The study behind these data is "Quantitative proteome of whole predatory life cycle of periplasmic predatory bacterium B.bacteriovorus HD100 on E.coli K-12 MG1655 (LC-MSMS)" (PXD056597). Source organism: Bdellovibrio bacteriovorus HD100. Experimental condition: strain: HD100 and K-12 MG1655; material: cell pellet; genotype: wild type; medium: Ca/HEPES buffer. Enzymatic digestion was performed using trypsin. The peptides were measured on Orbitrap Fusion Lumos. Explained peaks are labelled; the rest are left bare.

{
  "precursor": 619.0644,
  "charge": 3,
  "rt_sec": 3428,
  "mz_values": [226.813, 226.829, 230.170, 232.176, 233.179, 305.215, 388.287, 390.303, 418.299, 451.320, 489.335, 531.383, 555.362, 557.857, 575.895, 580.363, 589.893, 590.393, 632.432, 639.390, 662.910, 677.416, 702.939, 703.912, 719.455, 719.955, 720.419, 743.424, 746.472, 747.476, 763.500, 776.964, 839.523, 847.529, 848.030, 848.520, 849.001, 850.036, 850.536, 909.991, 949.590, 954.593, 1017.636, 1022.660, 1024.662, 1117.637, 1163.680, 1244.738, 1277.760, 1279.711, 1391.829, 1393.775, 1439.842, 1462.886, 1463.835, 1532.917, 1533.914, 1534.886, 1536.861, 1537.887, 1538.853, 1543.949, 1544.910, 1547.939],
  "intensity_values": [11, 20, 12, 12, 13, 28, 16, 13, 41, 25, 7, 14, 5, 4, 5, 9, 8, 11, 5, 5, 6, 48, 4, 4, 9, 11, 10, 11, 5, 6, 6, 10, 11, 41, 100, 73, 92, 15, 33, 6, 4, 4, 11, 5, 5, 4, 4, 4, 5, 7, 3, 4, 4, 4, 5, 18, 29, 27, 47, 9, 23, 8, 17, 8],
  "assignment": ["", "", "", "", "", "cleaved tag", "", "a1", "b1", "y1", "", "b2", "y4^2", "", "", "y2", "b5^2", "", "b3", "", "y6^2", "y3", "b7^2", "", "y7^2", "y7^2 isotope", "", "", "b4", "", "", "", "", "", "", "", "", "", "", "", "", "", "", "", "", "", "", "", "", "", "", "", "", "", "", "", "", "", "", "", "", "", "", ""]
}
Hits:
#1 [TMTpro]-LLTNK[TMTpro]PEK[TMTpro] (almost certain, 99%)
Calculated mass: 1854.1760 Da; Matched intensity: 23%; Cleavages seen: 7 of 7; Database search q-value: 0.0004; Precursor neutral mass: 1854.171 Da; Order taken from the database: none